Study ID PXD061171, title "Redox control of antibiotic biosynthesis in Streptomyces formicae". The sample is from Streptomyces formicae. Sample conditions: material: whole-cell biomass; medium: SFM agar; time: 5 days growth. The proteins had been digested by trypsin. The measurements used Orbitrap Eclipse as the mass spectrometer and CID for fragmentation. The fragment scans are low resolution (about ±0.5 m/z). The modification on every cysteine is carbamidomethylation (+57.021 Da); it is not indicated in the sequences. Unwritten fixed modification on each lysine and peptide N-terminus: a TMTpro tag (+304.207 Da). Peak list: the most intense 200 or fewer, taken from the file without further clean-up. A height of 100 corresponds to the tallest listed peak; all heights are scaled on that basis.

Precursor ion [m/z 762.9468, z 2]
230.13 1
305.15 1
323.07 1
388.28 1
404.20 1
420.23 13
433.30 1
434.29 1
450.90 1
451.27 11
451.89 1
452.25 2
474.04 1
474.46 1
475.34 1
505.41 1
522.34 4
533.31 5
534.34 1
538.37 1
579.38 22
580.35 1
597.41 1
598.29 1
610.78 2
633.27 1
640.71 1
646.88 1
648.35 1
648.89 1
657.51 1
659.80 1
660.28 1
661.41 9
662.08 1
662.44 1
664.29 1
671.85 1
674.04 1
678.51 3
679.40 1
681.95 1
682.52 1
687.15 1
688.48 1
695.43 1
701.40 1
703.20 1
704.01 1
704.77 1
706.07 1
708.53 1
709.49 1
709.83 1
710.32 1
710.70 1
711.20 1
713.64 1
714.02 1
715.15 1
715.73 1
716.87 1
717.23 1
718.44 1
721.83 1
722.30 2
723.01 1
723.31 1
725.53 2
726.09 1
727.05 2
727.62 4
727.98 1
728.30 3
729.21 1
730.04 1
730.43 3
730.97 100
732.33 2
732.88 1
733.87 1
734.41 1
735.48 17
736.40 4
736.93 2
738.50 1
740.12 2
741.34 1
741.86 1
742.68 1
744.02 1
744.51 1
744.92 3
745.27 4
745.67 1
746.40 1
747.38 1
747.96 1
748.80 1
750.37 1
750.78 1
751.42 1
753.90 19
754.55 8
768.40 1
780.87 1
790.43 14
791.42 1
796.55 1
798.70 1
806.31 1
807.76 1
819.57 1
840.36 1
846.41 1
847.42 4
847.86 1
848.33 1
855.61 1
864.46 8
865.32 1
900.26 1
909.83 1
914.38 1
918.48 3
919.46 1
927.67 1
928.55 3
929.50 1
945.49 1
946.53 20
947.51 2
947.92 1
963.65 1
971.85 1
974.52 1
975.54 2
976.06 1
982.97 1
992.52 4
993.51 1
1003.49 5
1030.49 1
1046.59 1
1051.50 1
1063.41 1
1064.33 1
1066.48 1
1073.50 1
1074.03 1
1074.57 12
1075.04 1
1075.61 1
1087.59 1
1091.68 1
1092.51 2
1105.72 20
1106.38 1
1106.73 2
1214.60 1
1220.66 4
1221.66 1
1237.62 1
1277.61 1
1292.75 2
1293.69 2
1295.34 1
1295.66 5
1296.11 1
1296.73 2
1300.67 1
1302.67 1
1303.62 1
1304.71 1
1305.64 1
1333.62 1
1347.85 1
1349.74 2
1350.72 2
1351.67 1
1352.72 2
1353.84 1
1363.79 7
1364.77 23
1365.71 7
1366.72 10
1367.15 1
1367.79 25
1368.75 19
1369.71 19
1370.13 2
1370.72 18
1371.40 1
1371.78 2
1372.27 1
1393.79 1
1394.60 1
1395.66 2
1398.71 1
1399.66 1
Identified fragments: b1 420.23 | y1 451.27 | y2 522.34 | b2 533.31 | b2 isotope 534.34 | y3 579.38 | y3 isotope 580.35 | b3 661.41 | y4 678.51 | y4 isotope 679.40 | y5 735.48 | y5 isotope 736.40 | precursor-H2O++ 753.90 | b4 790.43 | b4 isotope 791.42 | b5 847.42 | y6 864.46 | y6 isotope 865.32 | a6 918.48 | b6-H2O 928.55 | b6 946.53 | b6 isotope 947.51 | y7 992.52 | y7 isotope 993.51 | b7 1003.49 | b8 1074.57 | y8 1105.72
Interpretation: DLQEGVGAK [99%]
Modifications: only the fixed ones
Molecular formula: C54[13C]14H115N13[15N]4O21
Monoisotopic mass: 1523.8805 Da
Error: -0.9 ppm
Share of listed intensity explained: 34%
Bonds covered: 8 of 8
Source protein: Fructose-bisphosphate aldolase (KY5_4254, A0A291QCC4)
Protein positions: 229-237
Neutral mass: 1523.879 Da
Order taken from the database: none